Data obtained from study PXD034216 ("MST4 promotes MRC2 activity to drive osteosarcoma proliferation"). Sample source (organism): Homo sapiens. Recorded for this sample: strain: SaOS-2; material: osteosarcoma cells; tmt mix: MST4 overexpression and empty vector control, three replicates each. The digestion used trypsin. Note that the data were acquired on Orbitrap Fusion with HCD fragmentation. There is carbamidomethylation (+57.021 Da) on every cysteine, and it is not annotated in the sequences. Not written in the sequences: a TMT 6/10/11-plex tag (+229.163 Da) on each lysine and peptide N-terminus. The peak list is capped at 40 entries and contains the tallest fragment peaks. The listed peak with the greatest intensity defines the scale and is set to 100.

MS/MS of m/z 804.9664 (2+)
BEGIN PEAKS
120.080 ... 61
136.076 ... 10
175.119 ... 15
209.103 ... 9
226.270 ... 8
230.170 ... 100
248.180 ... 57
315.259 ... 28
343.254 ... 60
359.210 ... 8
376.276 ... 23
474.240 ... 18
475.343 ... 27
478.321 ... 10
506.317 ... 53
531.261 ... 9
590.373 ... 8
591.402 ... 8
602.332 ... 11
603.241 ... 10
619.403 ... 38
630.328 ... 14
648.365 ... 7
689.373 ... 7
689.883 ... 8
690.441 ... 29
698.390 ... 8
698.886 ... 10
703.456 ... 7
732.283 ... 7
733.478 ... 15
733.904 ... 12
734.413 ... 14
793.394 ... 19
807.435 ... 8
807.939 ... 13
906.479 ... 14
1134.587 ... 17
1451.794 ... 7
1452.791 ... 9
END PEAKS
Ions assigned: 376.28: y1 +K, 475.34: y2 +V, 590.37: y3 +D, 703.46: y4 +I, 359.21: b1 +E, 474.24: b2 +N[+0.9840], 531.26: b3 +G, 630.33: b4 +V, 793.39: b5 +Y, 906.48: b6 +L, 1134.59: b8 +ID, 602.33: a4, 136.08: imm(Y), 230.17: whole tag
What it could be:
* EN[+0.9840]GVYLIDVK | confident
Chemical formula: C68[13C]8H123N13[15N]2O22
Precursor mass error: +0.4 ppm
Matched intensity: 36%
Bonds covered: 9 of 9
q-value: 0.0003
From protein: Filamin-A (FLNA, P21333)
Protein positions: 2396-2405
Taxon: Homo sapiens
Observed mass: 1607.918 Da
Residues whose order the peaks leave open: none